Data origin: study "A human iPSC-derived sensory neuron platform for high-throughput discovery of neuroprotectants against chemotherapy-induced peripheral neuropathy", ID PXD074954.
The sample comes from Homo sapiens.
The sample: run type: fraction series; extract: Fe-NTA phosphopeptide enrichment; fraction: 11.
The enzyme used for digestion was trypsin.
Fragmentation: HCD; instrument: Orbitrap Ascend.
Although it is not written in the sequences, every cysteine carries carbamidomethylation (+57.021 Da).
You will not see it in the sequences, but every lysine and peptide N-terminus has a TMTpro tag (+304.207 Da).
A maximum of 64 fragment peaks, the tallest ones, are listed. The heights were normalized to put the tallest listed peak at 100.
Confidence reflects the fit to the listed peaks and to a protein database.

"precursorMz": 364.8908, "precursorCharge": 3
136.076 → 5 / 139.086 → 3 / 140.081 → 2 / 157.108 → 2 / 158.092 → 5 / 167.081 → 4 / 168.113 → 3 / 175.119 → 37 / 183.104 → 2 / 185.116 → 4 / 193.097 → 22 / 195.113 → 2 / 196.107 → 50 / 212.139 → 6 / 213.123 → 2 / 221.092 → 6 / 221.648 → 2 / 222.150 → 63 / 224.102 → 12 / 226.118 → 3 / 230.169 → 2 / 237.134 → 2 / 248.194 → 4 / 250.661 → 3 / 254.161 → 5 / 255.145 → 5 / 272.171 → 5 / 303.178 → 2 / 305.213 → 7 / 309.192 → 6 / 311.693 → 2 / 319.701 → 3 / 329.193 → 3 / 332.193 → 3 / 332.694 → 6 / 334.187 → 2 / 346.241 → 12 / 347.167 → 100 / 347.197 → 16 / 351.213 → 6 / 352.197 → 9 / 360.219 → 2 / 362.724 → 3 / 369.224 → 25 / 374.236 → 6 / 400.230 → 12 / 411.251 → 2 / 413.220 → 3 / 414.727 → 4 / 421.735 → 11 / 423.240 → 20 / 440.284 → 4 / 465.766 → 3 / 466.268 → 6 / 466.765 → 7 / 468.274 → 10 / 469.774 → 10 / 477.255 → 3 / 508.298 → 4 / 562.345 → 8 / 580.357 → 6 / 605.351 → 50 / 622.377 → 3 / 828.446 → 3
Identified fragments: 175.119 (y1 +R), 272.171 (y2 +P), 369.224 (y3 +P), 185.116 (y3 2+), 622.377 (y5 +PR), 311.693 (y5 2+), 360.219 (y6 2+ +P), 374.236 (b1 +S[Dehydrated]), 362.724 (b4 2+ +PPR), 411.251 (b5 2+ +P), 157.108 (y1-H2O), 158.092 (y1-NH3), 254.161 (y2-H2O), 255.145 (y2-NH3), 351.213 (y3-H2O), 352.197 (y3-NH3), 508.298 (y4-NH3), 605.351 (y5-NH3), 303.178 (y5-NH3 2+), 346.241 (a1), 305.213 (intact tag)
Candidate peptides: {"S[Dehydrated]PPRPPR": "90%"}
Modifications: dehydration on S1
Chemical formula: C43[13C]7H82N14[15N]2O11
Backbone bonds with an ion: 5 of 6